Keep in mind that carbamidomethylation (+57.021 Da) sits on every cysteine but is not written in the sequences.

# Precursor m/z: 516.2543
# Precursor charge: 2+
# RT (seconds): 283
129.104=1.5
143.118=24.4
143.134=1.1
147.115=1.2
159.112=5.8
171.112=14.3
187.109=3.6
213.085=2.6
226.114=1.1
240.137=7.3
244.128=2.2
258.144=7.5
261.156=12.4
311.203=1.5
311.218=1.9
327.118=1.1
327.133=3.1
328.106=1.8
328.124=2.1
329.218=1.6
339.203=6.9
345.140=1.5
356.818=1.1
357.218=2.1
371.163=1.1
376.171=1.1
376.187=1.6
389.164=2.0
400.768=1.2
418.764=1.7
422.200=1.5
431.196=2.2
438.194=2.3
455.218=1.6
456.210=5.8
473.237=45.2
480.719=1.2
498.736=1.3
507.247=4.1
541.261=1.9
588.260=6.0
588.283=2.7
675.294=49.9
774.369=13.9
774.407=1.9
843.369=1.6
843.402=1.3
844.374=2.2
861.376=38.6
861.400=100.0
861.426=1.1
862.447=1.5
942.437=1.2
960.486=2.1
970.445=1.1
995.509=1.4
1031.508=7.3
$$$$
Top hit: AVSVSDPDNK, probability 99%
Modifications: none; Formula: C42H70N12O18; Theoretical neutral mass: 1030.4931 Da; Precursor error: +0.9 ppm; Explained intensity: 81%; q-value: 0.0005; Measured neutral mass: 1030.494 Da
Peak labels: y8 (861.400) | y6 (675.294) | y4 (473.237) | a2 (143.118) | b2 (171.112) | y7 (774.369) | y2 (261.156) | b3 (258.144) | b3-18 (240.137) | precursor (1031.508) | b4-18 (339.203) | y5 (588.260) | internal-VS-28 (159.112) | y4-17 (456.210) | precursor-18^2 (507.247) | internal-VS (187.109) | internal-PDN (327.133) | y8^2 (431.196) | y8-17 (844.374) | y2-17 (244.128) | b4 (357.218) | b6-18 (541.261) | y3 (376.187) | y8-18 (843.369) | a4 (329.218) | y4-18 (455.218) | y1-18 (129.104) | y8-18^2 (422.200) | y1 (147.115) | y9-18 (942.437)

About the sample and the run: This one is from Pseudomonas syringae. Sample conditions: material: culture supernatant (secretome); medium: hrp-inducing minimal medium (HIM). Protein digestion was performed with trypsin. Tandem mass spectra were obtained on TripleTOF 5600.